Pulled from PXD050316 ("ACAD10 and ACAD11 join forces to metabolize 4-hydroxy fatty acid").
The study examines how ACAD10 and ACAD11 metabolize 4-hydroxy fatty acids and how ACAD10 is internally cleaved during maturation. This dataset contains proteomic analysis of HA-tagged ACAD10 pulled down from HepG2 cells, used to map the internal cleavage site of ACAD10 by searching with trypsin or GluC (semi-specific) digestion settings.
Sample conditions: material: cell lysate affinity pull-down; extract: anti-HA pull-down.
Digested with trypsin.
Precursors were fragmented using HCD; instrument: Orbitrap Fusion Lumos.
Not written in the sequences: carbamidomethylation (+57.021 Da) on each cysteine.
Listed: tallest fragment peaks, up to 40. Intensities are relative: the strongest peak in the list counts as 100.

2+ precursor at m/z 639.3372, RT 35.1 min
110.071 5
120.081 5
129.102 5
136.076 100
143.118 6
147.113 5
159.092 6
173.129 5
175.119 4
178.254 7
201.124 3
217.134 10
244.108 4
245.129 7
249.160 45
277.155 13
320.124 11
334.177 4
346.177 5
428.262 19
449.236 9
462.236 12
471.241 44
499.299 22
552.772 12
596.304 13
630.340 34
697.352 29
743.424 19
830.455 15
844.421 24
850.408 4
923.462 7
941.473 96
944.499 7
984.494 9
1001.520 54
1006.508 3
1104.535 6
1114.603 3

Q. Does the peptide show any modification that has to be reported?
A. Nope.

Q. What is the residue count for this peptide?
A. It contains 12 residues.

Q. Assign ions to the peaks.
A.
y1	175.12
y4	428.26
y5	499.30
y6	630.34
y7	743.42
y8	830.46
y9	944.50
y10	1001.52
y11	1114.60
b2	277.16
b3	334.18
b8	850.41
y10-NH3	984.49
a2	249.16
int(SL-CO)	173.13
int(SL)	201.12
imm(Y)	136.08

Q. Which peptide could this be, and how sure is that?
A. YLGNSLMAPVGR
Match confidence: very high, 99%